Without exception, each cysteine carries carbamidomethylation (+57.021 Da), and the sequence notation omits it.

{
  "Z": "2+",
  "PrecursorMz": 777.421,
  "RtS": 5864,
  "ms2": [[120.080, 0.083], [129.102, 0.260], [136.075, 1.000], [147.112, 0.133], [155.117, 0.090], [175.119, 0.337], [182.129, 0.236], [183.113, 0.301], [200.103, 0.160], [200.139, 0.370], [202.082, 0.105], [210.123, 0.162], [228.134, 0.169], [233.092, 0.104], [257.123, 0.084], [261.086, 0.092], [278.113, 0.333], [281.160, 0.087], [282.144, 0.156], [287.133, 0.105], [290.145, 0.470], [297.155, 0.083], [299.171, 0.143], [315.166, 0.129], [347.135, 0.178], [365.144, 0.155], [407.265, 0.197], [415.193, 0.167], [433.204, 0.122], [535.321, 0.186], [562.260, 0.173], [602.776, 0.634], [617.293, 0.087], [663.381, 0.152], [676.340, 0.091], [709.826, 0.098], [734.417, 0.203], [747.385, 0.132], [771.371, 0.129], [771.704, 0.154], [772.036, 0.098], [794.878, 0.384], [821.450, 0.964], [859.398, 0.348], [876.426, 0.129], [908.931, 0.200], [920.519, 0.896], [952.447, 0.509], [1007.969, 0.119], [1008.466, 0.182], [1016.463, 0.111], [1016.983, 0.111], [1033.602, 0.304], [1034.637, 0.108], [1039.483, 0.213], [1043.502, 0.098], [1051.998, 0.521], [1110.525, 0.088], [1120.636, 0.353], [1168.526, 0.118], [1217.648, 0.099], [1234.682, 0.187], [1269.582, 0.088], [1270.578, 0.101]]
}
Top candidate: GVYNSLVSAQQFIK (prob. 99%)
PTMs: none; Chemical formula: C71H112N18O21; Theoretical neutral mass: 1552.8249 Da; Bond coverage: 10 of 13; Measured neutral mass: 1552.827 Da
Peak identities: immonium F at 120.080, a2+ at 129.102, immonium Y at 136.075, y1+ at 147.112, int SAQ at 287.133, int NSL-H2O at 297.155, int NSL at 315.166, int YNS-H2O at 347.135, int YNS at 365.144, y3+ at 407.265, int SAQQ at 415.193, y4+ at 535.321, b6-NH3+ at 617.293, y5+ at 663.381, y6+ at 734.417, y7+ at 821.450, y8+ at 920.519, y9+ at 1033.602, y10+ at 1120.636, y11-NH3+ at 1217.648, y11+ at 1234.682

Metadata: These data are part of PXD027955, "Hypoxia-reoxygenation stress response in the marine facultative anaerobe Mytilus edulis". The specimen is from Mytilus edulis. Sample conditions: material: digestive gland mitochondria; extract: phosphoprotein enrichment; treatment: hypoxia-reoxygenation (10 min anoxia, 15 min reoxygenation). The enzyme used for digestion was trypsin. What were the spectra measured on? Q Exactive.